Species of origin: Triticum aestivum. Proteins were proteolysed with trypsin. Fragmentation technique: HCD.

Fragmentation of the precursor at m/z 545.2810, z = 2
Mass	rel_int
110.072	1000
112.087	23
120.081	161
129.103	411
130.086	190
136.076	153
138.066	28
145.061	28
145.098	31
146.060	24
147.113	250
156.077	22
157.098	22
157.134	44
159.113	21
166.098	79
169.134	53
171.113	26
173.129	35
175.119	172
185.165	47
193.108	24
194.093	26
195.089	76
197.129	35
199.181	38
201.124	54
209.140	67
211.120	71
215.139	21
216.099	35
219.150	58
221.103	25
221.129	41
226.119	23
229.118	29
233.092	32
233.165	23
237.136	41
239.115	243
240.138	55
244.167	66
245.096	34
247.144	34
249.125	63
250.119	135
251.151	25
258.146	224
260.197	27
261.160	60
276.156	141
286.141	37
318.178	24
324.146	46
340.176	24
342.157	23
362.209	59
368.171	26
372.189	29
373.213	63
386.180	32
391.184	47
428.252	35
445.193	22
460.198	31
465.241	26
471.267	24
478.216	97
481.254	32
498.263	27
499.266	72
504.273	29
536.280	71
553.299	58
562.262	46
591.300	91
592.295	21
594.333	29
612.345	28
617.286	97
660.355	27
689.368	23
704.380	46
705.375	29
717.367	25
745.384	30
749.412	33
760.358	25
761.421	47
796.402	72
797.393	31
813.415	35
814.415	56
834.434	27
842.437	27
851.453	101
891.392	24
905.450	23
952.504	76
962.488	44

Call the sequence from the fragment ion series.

Neutral precursor mass: 1088.547 Da, from m/z 545.2810 at charge 2+.

The y series goes from the C-terminus, and its starting value is water plus a proton (19.018):
y1 147.113: +128.095 = K
y2 276.156: +129.043 = E
y3 391.184: +115.028 = D
y4 478.216: +87.032 = S
y5 591.300: +113.084 = L/I
y6 704.380: +113.080 = L/I
y7 851.453: +147.073 = F
y8 952.504: +101.051 = T
MH+ - last y ion: 137.05 = H

b series, N-terminal residue first, counted from a proton (1.007):
b2 239.115: +238.108 = a gap that may be H + T (this step gives no order)
b3 386.180: +147.065 = F
b4 499.266: +113.086 = L/I
b5 612.345: +113.079 = L/I
b7 814.415: +202.070 = a gap that may be A + M, or C + V, or D + S (this step gives no order)
Mass difference, last b ion to MH+ minus H2O: 257.13 = a gap that may be A + W, or E + K, or R + T (this step gives no order)

The peptide HTFLLSDEK is the match, with a theoretical mass of 1088.550 Da. The steps do not tell L from I, so the letters chosen there are not shown by the ladders.

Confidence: firm, 99%
Interpreted peaks: 110.072 (H immonium); 129.103 (y_1-H2O+); 147.113 (y_1+); 239.115 (b_2+); 258.146 (y_2-H2O+); 130.086 (y_1-NH3+); 120.081 (F immonium); 276.156 (y_2+); 851.453 (y_7+); 478.216 (y_4+); 591.300 (y_5+); 952.504 (y_8+); 499.266 (b_4+); 796.402 (b_7-H2O+); 211.120 (a_2+); 536.280 (p-H2O++); 249.125 (int. TF); 261.160 (int. FL); 362.209 (int. TFL); 814.415 (b_7+); 201.124 (int. LS); 391.184 (y_3+); 704.380 (y_6+); 221.129 (int. TF-CO); 173.129 (int. LS-CO); 386.180 (b_3+); 481.254 (b_4-H2O+); 460.198 (y_4-H2O+); 594.333 (b_5-H2O+); 612.345 (b_5+); 834.434 (y_7-NH3+); 368.171 (b_3-H2O+); 221.103 (b_2-H2O+); 233.165 (int. FL-CO); 445.193 (int. LSDE)